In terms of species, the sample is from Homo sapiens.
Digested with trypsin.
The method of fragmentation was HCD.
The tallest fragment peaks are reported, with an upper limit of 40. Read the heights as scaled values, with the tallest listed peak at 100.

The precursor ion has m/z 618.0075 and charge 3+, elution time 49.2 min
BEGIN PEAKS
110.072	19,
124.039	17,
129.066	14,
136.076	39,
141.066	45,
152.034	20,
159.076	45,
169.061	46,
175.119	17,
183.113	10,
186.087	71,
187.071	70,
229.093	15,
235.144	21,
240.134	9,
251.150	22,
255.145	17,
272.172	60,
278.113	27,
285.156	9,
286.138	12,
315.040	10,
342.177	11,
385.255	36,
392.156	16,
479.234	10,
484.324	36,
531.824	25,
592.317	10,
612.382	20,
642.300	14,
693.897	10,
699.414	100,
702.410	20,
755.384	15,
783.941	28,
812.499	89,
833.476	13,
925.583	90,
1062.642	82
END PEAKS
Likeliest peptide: GQ(+0.98)VYNNLHLLSQVLPR [tentative]; or GQVYNNLHLLSQVLPR as its M+1 isotope [tentative]
Protein match: Alpha-N-acetylgalactosaminide alpha-2,6-sialyltransferase 5 (ST6GALNAC5, Q9BVH7)
Precursor neutral mass: 1851.001 Da
Labelled peaks (first sequence): 699.414 (y6) | 925.583 (y8) | 812.499 (y7) | 1062.642 (y9) | 187.071 (b2) | 272.172 (y2) | 169.061 (b2-H2O) | 159.076 (a2) | 136.076 (immonium Y) | 385.255 (y3) | 484.324 (y4) | 783.941 (y13(2+)) | 278.113 (internal YN) | 531.824 (y9(2+)) | 251.150 (internal LH) | 612.382 (y5) | 702.410 (y12(2+)) | 110.072 (immonium H) | 255.145 (y2-NH3) | 175.119 (y1) | 392.156 (internal YNN) | 229.093 (internal NN) | 833.476 (y14(2+)) | 286.138 (b3) | 342.177 (internal NNL) | 479.234 (internal NNLH) | 693.897 (y12-NH3(2+))